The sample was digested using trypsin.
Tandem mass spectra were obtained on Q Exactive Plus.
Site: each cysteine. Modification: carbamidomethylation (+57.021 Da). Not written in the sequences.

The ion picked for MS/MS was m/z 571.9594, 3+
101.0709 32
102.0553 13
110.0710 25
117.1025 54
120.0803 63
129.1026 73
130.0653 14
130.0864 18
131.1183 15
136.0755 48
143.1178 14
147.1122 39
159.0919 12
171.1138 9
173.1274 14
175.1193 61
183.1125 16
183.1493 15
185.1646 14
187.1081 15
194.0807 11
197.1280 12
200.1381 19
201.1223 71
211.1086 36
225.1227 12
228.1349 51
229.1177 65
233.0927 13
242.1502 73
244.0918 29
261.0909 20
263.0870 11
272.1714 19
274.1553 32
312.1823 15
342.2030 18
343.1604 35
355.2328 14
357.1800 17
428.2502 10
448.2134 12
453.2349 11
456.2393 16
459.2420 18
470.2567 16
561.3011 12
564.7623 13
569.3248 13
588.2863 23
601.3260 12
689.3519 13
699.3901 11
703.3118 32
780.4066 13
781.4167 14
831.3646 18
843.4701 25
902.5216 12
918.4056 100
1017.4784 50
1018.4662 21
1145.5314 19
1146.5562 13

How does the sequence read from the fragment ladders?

The 3+ precursor at m/z 571.9594 corresponds to a neutral mass of 1712.856 Da.

y series, C-terminal end first, starting from the mass of water plus a proton (19.018):
y1 175.1193: +156.1015 = R
y2 312.1823: +137.0630 = H
y3 459.2420: +147.0597 = F
y4 588.2863: +129.0443 = E
y5 703.3118: +115.0255 = D
y6 831.3646: +128.0528 = Q
y7 918.4056: +87.0410 = S
y8 1017.4784: +99.0728 = V
y9 1145.5314: +128.0530 = Q
Delta (MH+ - last y): 568.33 = an unresolved gap

The b series goes from the N-terminus, and its starting value is a proton (1.007):
b2 228.1349: +227.1276 = a mass that would fit A + R, or L/I + N, or Q + V
b3 343.1604: +115.0255 = D
b4 456.2393: +113.0789 = L/I
b5 569.3248: +113.0855 = L/I

What the steps support is (227.1276 Da)DLLQVSQDEFHR; they leave the rest open. Each L may be isoleucine.

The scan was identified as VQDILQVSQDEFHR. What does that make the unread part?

Gap 227.1276 -> VQ (227.127)
The whole peptide comes to 1712.848 Da, against 1712.856 measured.

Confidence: 99%
Peak labels: 175.1193 y1, 312.1823 y2, 459.2420 y3, 588.2863 y4, 703.3118 y5, 831.3646 y6, 918.4056 y7, 1017.4784 y8, 1145.5314 y9, 228.1349 b2, 343.1604 b3, 456.2393 b4, 569.3248 b5, 564.7623 y9-NH3(2+), 211.1086 b2-NH3, 200.1381 a2, 428.2502 a4, 342.2030 int. DIL, 355.2328 int. ILQ, 470.2567 int. QDIL, 101.0709 immonium Q, 102.0553 immonium E, 110.0710 immonium H, 120.0803 immonium F